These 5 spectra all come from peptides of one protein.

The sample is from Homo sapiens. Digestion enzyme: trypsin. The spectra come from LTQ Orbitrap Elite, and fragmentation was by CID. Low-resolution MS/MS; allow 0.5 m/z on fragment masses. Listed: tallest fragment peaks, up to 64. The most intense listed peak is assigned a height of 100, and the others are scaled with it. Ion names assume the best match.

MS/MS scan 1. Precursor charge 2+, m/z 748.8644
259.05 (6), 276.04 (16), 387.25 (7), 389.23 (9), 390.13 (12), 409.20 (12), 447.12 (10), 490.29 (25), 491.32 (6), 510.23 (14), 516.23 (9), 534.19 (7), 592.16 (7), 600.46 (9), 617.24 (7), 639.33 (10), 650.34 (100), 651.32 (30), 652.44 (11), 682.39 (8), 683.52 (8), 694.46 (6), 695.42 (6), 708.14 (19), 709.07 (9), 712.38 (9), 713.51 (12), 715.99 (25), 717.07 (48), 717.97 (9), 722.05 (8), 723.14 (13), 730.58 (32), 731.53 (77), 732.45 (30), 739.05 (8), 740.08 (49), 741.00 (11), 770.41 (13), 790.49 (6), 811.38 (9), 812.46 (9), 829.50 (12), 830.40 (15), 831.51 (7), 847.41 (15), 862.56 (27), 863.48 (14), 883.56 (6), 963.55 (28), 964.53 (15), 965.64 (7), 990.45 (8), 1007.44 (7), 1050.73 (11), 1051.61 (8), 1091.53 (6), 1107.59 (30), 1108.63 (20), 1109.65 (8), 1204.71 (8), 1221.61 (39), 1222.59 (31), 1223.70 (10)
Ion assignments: y5+ (650.34); precursor-H2O++ (740.08); y11+ (1221.61); y11+ isotope (1222.59); y5+ isotope (651.32); y10+ (1107.59); y8+ (963.55); y7+ (862.56); y4+ (490.29); y10+ isotope (1108.63); b2+ or y2+ (276.04); y8+ isotope (964.53); b8-NH3+ (830.40); b8+ (847.41); y7+ isotope (863.48); b3+ (390.13); b4+ (447.12); b5-H2O+ (516.23); y3+ (389.23); b9-NH3+ (990.45); b6-H2O+ (617.24); b5+ (534.19); b8-NH3+ isotope (831.51); b9+ (1007.44); y4+ isotope (491.32); b10-NH3+ (1091.53); b2-NH3+ (259.05)
Putative peptide: M(+15.99)QNGSTLVC(+57.02)TLTR
Certainty: 99%

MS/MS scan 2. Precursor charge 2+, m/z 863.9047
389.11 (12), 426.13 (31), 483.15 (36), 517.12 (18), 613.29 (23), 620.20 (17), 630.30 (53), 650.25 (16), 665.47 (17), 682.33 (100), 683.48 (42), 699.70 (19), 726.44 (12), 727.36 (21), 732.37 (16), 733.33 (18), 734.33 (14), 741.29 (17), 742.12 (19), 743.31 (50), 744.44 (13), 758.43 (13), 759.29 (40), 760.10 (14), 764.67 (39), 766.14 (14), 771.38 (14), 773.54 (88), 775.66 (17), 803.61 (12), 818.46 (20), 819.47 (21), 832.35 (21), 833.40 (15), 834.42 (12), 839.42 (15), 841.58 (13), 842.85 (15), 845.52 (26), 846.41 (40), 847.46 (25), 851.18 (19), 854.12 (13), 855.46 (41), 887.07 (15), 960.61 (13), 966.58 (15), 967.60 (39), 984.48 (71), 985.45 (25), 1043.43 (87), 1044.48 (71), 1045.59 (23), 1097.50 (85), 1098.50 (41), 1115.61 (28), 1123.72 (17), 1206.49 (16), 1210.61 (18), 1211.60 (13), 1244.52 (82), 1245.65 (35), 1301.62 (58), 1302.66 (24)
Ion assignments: b13++ (773.54); y9+ (1097.50); b10+ (1244.52); y8+ (984.48); b11+ (1301.62); b5+ (630.30); b6+ (743.31); y7+ (855.46); y9+ isotope (1098.50); y4+ (483.15); b10+ isotope (1245.65); y3+ (426.13); b9+ (1115.61); y8+ isotope (985.45); b11+ isotope (1302.66); b5-NH3+ (613.29); y6+ (727.36); b4+ (517.12); y10+ (1210.61); y10+ isotope (1211.60); b6+ isotope (744.44); b3+ (389.11); b6-NH3+ (726.44)
Putative peptide: C(+57.02)VEQIIEKDEGPFY
Certainty: 99%

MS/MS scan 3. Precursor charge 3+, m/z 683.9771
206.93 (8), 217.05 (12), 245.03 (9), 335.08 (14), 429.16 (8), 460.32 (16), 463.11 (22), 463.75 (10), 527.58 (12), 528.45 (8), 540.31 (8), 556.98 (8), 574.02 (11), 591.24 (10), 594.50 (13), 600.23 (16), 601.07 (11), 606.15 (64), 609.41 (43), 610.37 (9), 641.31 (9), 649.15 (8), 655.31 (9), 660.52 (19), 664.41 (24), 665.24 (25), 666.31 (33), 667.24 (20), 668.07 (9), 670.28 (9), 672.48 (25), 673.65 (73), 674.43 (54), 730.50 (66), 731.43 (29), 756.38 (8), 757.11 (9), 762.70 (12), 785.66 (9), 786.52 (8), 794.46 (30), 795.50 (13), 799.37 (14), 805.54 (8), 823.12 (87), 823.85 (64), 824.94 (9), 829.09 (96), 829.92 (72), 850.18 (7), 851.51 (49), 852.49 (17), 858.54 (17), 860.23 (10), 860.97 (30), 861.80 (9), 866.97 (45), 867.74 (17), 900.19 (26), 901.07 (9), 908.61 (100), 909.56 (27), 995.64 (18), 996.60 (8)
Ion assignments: y14++ (908.61); y10++ (673.65); y11++ (730.50); y14+++ (606.15); y13++ (851.51); y9++ (609.41); b4+ (463.11); y15+++ (660.52); b14++ (858.54); y2+ (335.08); b2-H2O+ (217.05); b5+ (591.24); a7+ (805.54)
Putative peptide: AYNNQIEYEHRAPEC(+57.02)R
Certainty: 99%

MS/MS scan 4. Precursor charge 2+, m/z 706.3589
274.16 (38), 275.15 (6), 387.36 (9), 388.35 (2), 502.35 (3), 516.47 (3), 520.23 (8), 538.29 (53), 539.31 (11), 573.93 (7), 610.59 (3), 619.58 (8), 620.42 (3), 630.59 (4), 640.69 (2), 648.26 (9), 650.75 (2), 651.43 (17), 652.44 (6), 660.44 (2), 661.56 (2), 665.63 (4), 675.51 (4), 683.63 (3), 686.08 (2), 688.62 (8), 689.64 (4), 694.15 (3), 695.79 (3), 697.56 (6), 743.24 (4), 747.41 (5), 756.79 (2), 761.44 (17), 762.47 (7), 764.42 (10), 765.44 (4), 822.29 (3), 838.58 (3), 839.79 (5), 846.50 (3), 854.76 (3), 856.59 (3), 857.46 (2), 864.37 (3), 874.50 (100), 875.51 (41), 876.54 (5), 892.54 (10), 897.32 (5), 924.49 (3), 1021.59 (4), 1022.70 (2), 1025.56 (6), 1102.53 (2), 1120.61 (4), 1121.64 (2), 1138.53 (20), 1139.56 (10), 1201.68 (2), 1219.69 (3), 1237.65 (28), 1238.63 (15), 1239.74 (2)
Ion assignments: b8+ (874.50); y4+ (538.29); b8+ isotope (875.51); y2+ (274.16); y10+ or b11+ (1237.65); b10+ (1138.53); y5+ (651.43); b7+ (761.44); y4+ isotope (539.31); y6+ (764.42); b10+ isotope (1139.56); y7+ (892.54); b6+ (648.26); y3+ (387.36); y10++ or b11++ (619.58); b5+ (520.23); b7+ isotope (762.47); b9+ (1025.56); y5+ isotope (652.44); y6-NH3+ (747.41); b10-H2O+ (1120.61); y6+ isotope (765.44); y8+ (1021.59); a8+ (846.50); y8+ isotope (1022.70); y3+ isotope (388.35)
Putative peptide: SSSEEKLLC(+47.98)LVR
Certainty: 90%

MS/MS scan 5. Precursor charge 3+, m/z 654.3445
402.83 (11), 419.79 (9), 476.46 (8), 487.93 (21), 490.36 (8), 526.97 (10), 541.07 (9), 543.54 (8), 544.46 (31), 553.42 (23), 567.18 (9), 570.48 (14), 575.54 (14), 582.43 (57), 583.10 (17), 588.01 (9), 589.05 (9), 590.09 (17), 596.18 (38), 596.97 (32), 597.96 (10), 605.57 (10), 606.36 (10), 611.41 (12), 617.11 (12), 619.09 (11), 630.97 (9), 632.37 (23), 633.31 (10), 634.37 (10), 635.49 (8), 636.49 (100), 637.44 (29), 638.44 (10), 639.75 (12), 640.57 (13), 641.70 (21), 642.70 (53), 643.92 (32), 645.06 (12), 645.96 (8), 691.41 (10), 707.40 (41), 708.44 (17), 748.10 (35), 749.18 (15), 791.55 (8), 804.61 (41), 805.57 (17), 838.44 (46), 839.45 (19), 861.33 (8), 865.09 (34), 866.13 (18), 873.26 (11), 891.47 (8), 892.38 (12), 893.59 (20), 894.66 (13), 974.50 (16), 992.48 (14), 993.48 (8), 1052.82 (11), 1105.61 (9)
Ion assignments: y5+ (636.49); y15+++ (582.43); y7+ (838.44); y14++ (804.61); y6+ (707.40); y13++ (748.10); y5+ isotope (637.44); y7+ isotope (839.45); y6+ isotope (708.44); y10++ (570.48); y15++ (873.26); y9++ (526.97); b6-H2O+ (691.41); y8++ (476.46); b8-H2O+ (891.47)
Putative peptide: ESHLQNLSTLMAPTYKK
Certainty: 99%

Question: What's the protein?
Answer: Methylcytosine dioxygenase TET2 (TET2, Q6N021).